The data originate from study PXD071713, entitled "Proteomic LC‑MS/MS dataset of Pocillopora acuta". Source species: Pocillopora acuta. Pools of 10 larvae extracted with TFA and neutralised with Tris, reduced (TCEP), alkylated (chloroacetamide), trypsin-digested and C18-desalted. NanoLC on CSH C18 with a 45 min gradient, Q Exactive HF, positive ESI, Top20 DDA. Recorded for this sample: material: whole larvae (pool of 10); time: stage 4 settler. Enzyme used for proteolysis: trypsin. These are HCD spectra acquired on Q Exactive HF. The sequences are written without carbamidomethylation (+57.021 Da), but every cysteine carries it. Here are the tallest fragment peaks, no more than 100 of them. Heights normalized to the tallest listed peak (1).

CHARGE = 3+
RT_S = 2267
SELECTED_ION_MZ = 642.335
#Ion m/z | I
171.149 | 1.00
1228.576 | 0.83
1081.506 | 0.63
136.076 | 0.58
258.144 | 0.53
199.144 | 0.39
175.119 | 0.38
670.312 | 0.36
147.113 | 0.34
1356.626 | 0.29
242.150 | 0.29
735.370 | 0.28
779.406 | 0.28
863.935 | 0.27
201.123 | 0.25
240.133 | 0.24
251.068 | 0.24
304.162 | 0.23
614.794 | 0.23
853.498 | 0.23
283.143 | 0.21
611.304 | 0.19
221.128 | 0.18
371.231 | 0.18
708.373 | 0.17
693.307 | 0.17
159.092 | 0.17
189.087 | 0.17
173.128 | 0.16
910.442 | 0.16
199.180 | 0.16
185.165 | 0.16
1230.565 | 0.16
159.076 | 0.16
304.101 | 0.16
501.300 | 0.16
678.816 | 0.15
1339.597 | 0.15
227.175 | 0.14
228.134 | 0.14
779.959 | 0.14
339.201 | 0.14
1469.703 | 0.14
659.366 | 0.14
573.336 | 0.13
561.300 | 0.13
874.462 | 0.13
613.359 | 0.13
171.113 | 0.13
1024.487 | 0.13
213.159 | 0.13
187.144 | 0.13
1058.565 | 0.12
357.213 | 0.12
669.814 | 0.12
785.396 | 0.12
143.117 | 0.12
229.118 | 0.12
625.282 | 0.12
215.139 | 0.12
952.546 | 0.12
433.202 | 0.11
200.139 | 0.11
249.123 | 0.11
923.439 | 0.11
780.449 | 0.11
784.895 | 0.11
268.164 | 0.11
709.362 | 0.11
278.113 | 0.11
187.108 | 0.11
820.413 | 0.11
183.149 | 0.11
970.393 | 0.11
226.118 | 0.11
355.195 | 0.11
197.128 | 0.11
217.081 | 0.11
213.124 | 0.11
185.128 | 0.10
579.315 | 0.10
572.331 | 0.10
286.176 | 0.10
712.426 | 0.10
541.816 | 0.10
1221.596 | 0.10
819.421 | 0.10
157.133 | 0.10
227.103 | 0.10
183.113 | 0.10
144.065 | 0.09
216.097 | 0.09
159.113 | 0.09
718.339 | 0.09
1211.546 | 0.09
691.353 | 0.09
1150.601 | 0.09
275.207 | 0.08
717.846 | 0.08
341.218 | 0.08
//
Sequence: VVSAVLQFGNMAFKEER
Est. probability: 99%
Modifications: none
Explained intensity: 54%
Measured neutral mass: 1923.983 Da
Order not fixed by the main ion series: none
Explained peaks:
int. AV-CO 143.117
int. SA 159.076
int. VS-CO 159.113
int. AV 171.113
a2 171.149
y1 175.119
int. VL-CO 185.165
int. VS 187.108
b2 199.144
int. VL 213.159
int. KE-H2O 240.133
int. LQ 242.150
int. KE 258.144
b3-H2O 268.164
b3 286.176
y2 304.162
b4-H2O 339.201
int. VLQ 341.218
b4 357.213
int. SAVL 371.231
y3 433.202
y4 561.300
y10++ 614.794
y11-H2O++ 669.814
y11-NH3++ 670.312
y11++ 678.816
y5-NH3 691.353
y5 708.373
y12++ 735.370
y6 779.406
y13++ 784.895
y13++ isotope 785.396
y14++ 820.413
y15++ 863.935
y7 910.442
y8 1024.487
y9 1081.506
y10-NH3 1211.546
y10 1228.576
y11-NH3 1339.597
y11 1356.626
y12 1469.703